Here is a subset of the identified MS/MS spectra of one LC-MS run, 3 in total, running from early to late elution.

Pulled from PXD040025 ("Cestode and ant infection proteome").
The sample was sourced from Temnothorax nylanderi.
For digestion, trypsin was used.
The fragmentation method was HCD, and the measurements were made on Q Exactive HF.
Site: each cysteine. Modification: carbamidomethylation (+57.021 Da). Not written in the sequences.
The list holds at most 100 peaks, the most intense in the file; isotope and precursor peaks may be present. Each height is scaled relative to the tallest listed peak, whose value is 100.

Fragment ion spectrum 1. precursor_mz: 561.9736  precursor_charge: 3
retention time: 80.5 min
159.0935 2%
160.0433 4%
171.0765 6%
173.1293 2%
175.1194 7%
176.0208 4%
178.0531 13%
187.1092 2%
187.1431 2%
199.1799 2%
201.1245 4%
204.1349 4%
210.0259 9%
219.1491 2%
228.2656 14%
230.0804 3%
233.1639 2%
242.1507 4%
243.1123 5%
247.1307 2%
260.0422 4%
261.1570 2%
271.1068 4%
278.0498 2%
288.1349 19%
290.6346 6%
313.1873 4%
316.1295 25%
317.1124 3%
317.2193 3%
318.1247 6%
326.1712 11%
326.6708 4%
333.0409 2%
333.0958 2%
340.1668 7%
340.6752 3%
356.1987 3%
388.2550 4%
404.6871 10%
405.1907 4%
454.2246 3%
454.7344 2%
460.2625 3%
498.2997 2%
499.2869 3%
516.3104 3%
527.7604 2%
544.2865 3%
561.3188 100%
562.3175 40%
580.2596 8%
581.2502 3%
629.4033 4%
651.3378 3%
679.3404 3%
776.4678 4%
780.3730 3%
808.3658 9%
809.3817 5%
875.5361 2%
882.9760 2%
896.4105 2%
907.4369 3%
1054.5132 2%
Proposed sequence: GHRDNVEVFLQAIGK with an M+1 precursor [99%]
Mods: none
Intensity explained: 23%
Ions assigned: 187.11 [y2-NH3]; 204.13 [y2]; 242.15 [int(AIG)]; 290.63 [b5²⁺]; 313.19 [int(LQA)]; 317.22 [y3]; 340.17 [b6²⁺]; 388.26 [y4]; 404.69 [b7²⁺]; 405.19 [b7²⁺ 13C]; 454.22 [b8²⁺]; 499.29 [y5-NH3]; 516.31 [y5]; 527.76 [b9²⁺]; 580.26 [b5]; 629.40 [y6]; 651.34 [a6]; 679.34 [b6]; 776.47 [y7]; 780.37 [a7]; 808.37 [b7]; 875.54 [y8]; 907.44 [b8]; 1054.51 [b9]

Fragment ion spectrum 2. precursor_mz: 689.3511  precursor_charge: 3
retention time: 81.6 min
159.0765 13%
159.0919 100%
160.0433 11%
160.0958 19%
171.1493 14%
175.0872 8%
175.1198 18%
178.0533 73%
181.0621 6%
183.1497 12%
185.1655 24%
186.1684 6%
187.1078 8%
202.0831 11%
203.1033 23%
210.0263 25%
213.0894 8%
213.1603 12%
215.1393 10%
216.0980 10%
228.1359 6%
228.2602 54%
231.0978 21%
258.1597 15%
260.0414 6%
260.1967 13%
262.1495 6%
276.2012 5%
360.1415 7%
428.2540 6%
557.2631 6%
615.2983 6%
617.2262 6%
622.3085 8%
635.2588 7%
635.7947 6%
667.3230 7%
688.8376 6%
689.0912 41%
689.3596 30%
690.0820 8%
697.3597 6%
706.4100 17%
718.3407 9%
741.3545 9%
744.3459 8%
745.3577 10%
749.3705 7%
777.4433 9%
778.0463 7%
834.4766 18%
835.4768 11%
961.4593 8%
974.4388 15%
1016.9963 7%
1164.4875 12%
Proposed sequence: TEELKEEDVGTGAGLFEIK with an M+1 precursor [90%]
Mods: none
Intensity explained: 18%
Ions assigned: 203.10 [a2]; 213.09 [b2-H2O]; 231.10 [b2]; 260.20 [y2]; 360.14 [b3]; 635.79 [b12-H2O²⁺]; 706.41 [y6]; 777.44 [y7]; 834.48 [y8]; 835.48 [y8 13C]; 974.44 [b8]

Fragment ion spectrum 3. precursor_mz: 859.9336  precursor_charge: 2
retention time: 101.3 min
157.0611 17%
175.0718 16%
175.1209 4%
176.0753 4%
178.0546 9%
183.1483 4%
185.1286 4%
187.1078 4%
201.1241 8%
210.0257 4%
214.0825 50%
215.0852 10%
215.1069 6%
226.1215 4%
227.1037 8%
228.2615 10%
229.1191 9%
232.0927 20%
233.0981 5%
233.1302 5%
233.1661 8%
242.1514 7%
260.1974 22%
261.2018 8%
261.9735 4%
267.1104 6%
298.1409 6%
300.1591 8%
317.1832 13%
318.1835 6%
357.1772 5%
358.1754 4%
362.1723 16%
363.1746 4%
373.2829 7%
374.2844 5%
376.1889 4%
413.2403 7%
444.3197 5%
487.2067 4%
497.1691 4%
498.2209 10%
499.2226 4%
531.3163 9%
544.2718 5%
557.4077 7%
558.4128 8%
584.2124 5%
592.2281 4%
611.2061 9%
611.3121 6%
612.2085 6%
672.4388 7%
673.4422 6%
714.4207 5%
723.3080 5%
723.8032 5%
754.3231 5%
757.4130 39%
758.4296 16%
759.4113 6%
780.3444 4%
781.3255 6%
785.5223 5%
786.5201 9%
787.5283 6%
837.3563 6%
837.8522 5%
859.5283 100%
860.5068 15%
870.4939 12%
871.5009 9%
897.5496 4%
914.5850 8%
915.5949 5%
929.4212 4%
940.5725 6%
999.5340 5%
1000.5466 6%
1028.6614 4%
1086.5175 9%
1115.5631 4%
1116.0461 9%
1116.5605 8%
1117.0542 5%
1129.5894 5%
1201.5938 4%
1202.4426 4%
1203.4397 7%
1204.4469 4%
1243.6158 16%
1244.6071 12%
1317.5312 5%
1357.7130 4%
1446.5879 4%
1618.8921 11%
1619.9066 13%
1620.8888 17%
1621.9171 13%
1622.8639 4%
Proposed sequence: VDFLDEELPEAAELK with an M+1 precursor [99%]
Mods: none
Intensity explained: 17%
Ions assigned: 187.11 [a2]; 215.11 [b2]; 260.20 [y2]; 261.20 [y2 13C]; 362.17 [b3]; 363.17 [b3 13C]; 531.32 [y5]; 757.41 [y7]; 870.49 [y8]; 871.50 [y8 13C]; 999.53 [y9]; 1243.62 [y11]